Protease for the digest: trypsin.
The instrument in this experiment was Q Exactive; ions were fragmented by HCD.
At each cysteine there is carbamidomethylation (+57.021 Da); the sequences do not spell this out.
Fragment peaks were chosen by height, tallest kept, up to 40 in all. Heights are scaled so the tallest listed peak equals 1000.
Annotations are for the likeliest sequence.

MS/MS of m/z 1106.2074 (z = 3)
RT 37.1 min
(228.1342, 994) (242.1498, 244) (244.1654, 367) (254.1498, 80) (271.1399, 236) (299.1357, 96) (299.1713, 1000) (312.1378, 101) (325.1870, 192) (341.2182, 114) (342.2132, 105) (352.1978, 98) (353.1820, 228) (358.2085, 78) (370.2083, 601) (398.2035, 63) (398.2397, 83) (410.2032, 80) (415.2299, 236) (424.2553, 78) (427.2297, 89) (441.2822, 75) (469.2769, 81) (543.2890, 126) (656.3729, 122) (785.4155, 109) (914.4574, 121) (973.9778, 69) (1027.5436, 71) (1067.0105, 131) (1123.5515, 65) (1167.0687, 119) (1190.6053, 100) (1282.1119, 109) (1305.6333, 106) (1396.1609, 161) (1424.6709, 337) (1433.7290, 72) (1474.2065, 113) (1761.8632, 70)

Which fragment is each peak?
228.1342: b(2); 242.1498: internal LQ; 244.1654: y(2); 254.1498: internal VGP; 271.1399: internal QAA; 299.1713: b(3); 325.1870: internal AVGP; 342.2132: a(4); 352.1978: b(4)-H2O; 353.1820: b(4)-NH3; 358.2085: y(3); 370.2083: b(4); 398.2035: y(4)-NH3; 415.2299: y(4); 441.2822: a(5); 469.2769: b(5); 543.2890: y(5); 656.3729: y(6); 785.4155: y(7); 914.4574: y(8); 973.9778: y(18) 2+; 1027.5436: y(9); 1067.0105: y(20) 2+; 1123.5515: y(21) 2+; 1167.0687: y(22) 2+; 1190.6053: y(10); 1282.1119: y(24) 2+; 1305.6333: y(11); 1396.1609: y(26) 2+; 1424.6709: y(27) 2+; 1433.7290: y(12); 1474.2065: y(28) 2+; 1761.8632: y(16)

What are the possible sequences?
1. VQAAVGPMTESLGEGQGQ(+0.98)AAKDYIEELQGNPK | 0.85
2. VQAAVGPMTESLGEGQ(+0.98)GQAAKDYIEELQGNPK | 0.10
Too few site-determining ions to place the modification firmly.